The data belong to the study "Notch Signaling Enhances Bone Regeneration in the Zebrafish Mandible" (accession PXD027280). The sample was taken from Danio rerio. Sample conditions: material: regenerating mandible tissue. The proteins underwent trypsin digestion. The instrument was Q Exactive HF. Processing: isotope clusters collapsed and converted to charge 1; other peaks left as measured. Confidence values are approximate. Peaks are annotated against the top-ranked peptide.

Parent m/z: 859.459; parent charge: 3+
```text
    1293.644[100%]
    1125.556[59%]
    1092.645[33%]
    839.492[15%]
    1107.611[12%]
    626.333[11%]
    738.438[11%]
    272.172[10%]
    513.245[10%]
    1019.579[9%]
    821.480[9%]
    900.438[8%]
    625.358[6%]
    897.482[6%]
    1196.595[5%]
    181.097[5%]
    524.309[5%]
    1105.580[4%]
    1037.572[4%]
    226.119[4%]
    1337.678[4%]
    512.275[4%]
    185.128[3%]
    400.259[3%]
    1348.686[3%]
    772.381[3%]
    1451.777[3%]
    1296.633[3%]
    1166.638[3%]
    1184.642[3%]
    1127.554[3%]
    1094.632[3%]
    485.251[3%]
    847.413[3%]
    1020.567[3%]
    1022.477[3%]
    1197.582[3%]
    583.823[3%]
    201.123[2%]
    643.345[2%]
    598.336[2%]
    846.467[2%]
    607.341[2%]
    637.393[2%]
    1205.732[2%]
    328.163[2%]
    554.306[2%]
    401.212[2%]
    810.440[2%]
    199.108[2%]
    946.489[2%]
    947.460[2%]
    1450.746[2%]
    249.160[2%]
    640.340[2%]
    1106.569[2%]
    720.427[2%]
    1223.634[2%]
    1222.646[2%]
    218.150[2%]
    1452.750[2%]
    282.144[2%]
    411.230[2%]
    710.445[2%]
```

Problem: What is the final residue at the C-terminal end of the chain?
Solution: Arginine, written R.

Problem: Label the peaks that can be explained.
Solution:
y(2) +PR: 272.17
y(3) +E: 401.21
y(5) +EI: 643.35
y(6) +E: 772.38
y(7) +Q: 900.44
y(9) +PQ: 1125.56
y(10) +A: 1196.60
y(11) +P: 1293.64
b(2) +TP: 199.11
b(5) +EIA: 512.28
b(6) +L: 625.36
b(7) +L: 738.44
b(8) +T: 839.49
b(10) +PT: 1037.57
b(11) +F: 1184.64
b(2)-H2O: 181.10
b(6)-H2O: 607.34
b(7)-H2O: 720.43
b(8)-H2O: 821.48
b(10)-H2O: 1019.58
b(11)-H2O: 1166.64
a(7): 710.45
int(IA): 185.13
int(PQ): 226.12
int(PEIAL): 524.31
int(PEIALL): 637.39

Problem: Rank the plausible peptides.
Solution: TPEIALLTPTFVPAPQQEEIEPR
Assignment confidence: near certain, 99%
Competing matches: none

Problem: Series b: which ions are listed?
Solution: b2, b5, b6, b7, b8, b10 and b11.